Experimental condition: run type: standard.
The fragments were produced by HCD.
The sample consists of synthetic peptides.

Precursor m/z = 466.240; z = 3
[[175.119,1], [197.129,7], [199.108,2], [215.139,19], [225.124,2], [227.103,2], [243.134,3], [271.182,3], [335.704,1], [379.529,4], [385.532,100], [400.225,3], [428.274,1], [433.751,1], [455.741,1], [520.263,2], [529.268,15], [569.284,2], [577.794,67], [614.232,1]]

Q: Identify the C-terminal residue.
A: The residue is arginine (R).

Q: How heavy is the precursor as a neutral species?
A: 1395.698 Da; that is (m/z − 1.00728) times 3.

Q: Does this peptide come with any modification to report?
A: No reportable modification.

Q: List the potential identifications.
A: ELPEEEEIPRR (prob. 0.99)

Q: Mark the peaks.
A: 175.119 y1 | 199.108 internal PE-CO | 215.139 a2 | 225.124 b2-H2O | 227.103 internal PE | 243.134 b2 | 271.182 y4 2+ | 335.704 y5 2+ | 385.532 y9 3+ | 400.225 y6 2+ | 428.274 y3 | 455.741 y7-H2O 2+ | 520.263 y8-H2O 2+ | 529.268 y8 2+ | 569.284 y9-NH3 2+ | 577.794 y9 2+ | 614.232 internal PEEEE